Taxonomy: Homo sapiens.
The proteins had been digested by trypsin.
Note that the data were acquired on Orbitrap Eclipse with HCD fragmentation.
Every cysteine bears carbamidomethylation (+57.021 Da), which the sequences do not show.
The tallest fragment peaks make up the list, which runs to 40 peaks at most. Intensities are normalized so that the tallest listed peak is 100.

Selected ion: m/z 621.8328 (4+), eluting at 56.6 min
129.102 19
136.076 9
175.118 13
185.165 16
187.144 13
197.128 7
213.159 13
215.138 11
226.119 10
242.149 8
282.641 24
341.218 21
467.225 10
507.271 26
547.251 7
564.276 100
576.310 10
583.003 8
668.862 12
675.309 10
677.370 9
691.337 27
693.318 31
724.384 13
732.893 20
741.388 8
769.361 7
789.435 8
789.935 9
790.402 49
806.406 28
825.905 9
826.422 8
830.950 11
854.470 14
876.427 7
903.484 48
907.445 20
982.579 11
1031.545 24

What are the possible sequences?
KLQQENLKPQEQLTLEPYER (0.99)

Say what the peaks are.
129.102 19 ?
136.076 9 immonium Y
175.118 13 y(1)
185.165 16 ?
187.144 13 int. LT-CO
197.128 7 int. LT-H2O
213.159 13 ?
215.138 11 int. LT
226.119 10 int. PQ
242.149 8 int. LQ
282.641 24 y(4)++
341.218 21 ?
467.225 10 y(3)
507.271 26 ?
547.251 7 y(4)-NH3
564.276 100 y(4)
576.310 10 ?
583.003 8 ?
668.862 12 b(11)++
675.309 10 y(5)-H2O
677.370 9 ?
691.337 27 ?
693.318 31 y(5)
724.384 13 b(12)-NH3++
732.893 20 b(12)++
741.388 8 b(6)
769.361 7 ?
789.435 8 b(13)++
789.935 9 b(13)++ isotope
790.402 49 ?
806.406 28 y(6)
825.905 9 ?
826.422 8 ?
830.950 11 b(14)-H2O++
854.470 14 b(7)
876.427 7 ?
903.484 48 ?
907.445 20 y(7)
982.579 11 ?
1031.545 24 ?
Probably mixed in: VLQIVDNTVSR (2+), giving b(2) = 213.159 | b(3) = 341.218 | y(5) = 576.310 | y(6) = 691.337 | y(7) = 790.402 | y(8) = 903.484 | y(9) = 1031.545